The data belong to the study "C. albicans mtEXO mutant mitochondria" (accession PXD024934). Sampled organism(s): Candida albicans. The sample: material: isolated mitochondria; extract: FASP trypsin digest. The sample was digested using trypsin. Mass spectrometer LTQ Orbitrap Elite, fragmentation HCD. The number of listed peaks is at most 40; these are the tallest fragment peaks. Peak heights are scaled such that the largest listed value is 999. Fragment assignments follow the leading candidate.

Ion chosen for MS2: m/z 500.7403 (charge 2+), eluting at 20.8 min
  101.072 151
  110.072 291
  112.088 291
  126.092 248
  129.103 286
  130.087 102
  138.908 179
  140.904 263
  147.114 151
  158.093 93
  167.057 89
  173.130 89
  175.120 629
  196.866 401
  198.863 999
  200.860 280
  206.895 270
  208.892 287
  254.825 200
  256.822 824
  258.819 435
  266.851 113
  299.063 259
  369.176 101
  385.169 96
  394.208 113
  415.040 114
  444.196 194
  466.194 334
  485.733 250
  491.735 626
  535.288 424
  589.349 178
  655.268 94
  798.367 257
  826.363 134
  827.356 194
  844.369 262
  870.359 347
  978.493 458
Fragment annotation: no assignments
Potential peptides: not identified
Measured neutral mass: 999.466 Da